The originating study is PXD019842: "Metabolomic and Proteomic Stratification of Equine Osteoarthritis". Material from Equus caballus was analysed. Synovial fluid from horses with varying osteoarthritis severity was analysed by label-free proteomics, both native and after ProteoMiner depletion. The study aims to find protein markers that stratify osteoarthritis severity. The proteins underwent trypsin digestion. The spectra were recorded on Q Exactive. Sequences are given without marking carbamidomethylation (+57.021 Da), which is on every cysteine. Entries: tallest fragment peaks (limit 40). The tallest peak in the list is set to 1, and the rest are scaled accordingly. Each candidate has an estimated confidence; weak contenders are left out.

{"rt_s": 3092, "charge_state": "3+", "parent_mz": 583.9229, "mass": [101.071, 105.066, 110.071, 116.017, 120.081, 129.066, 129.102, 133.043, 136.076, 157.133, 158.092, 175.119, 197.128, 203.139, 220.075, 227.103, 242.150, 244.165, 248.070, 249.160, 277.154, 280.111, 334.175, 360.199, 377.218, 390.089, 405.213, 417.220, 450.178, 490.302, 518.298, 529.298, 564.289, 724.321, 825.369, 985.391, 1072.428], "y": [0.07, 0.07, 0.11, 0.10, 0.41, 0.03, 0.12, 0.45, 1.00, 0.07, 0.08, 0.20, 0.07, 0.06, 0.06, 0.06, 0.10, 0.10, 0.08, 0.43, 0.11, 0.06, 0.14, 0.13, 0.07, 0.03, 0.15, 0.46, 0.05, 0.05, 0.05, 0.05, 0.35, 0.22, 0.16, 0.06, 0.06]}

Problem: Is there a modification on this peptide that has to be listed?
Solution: Negative.

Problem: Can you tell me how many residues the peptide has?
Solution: Residue count: 15.

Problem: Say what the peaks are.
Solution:
Q immonium 101.071
F immonium 120.081
int(GA) 129.066
C(cam) immonium 133.043
Y immonium 136.076
y1-NH3 158.092
y1 175.119
int(CS-CO) 220.075
int(LGA) 242.150
int(CS) 248.070
a2 249.160
b2 277.154
b3 334.175
y3 360.199
a4 377.218
b4 405.213
y4 417.220
a5 490.302
b5 518.298
y5 564.289
y6 724.321
y7 825.369
y8 985.391
y9 1072.428

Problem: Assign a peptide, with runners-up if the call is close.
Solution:
1. YLGAICSCTCFGGQR (confident)

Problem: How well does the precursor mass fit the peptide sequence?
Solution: m/z calculated: 583.9217. Resulting error: +2.0 ppm.

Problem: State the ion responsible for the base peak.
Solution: You are looking at Y immonium at m/z 136.076, which corresponds to the immonium ion of tyrosine.